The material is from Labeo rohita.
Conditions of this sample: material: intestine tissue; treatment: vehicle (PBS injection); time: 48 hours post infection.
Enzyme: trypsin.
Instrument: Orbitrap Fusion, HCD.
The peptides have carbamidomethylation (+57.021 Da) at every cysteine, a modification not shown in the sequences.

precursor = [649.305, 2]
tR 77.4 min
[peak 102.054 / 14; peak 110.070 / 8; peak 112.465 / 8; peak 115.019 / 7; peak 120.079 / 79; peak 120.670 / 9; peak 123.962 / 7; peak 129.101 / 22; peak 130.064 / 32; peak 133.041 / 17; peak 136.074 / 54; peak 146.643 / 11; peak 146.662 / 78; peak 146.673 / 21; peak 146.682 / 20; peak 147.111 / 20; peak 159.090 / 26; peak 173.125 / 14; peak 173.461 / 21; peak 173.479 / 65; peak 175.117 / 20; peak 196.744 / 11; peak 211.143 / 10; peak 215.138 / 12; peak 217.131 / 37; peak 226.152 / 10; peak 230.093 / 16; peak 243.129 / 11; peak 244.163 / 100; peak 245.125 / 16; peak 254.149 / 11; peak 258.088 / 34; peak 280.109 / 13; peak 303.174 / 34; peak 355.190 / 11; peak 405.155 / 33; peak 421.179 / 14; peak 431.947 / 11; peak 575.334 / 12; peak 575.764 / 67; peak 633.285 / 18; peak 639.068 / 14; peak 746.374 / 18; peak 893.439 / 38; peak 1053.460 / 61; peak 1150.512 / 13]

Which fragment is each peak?
102.054 is Imm-E, 120.079 is Imm-F, 129.101 is y1-H2O, 133.041 is Imm-C(cam), 147.111 is y1, 215.138 is internal IE-CO, 217.131 is a2, 226.152 is y2-H2O, 230.093 is internal PC-CO, 243.129 is internal IE, 244.163 is y2, 245.125 is b2, 258.088 is internal PC, 355.190 is y3-H2O, 405.155 is b3, 575.764 is y9++, 633.285 is y5, 746.374 is y6, 893.439 is y7, 1053.460 is y8, 1150.512 is y9

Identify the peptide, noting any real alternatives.
FPCFIEMEPK
Confidence: confident

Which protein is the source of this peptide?
Peroxisomal sarcosine oxidase (H4Q32_013132, A0ABQ8M042), residues 213 to 222; number of other genes with the same peptide: 2.